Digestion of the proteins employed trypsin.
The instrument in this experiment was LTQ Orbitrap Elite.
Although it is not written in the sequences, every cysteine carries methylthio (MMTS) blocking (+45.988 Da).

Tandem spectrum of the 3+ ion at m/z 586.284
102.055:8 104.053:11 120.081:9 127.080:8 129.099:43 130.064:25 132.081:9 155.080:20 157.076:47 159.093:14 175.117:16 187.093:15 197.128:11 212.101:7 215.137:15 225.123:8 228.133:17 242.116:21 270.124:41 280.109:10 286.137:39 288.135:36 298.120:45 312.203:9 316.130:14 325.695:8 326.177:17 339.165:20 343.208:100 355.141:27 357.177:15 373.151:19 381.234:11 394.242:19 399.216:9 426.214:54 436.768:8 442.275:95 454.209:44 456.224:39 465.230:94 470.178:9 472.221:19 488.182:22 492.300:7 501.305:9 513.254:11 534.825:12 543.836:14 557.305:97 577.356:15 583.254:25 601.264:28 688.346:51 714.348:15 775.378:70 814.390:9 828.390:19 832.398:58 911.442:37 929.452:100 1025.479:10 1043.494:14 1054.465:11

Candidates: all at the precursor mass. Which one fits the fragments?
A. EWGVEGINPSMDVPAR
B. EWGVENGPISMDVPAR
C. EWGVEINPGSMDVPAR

Choice C (EWGVEINPGSMDVPAR).

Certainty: confident
Interpreted peaks: {"y1": 175.12, "y3": 343.21, "y4": 442.28, "y5": 557.31, "y6": 688.35, "y7": 775.38, "y8": 832.40, "y9": 929.45, "y9^2+": 465.23, "y10": 1043.49, "b2": 316.13, "b3": 373.15, "b4": 472.22, "b5": 601.26, "b6": 714.35, "b7": 828.39, "y9-H2O": 911.44, "y9-H2O^2+": 456.22, "y10-H2O": 1025.48, "b2-H2O": 298.12, "b3-H2O": 355.14, "b4-H2O": 454.21, "b5-H2O": 583.25, "a1": 102.06, "a2": 288.14, "internal PG": 155.08, "internal VP": 197.13, "internal NP": 212.10, "internal IN": 228.13, "internal EIN-H2O": 339.17, "internal EIN": 357.18, "internal PGSMD": 488.18, "imm M": 104.05, "imm W": 159.09}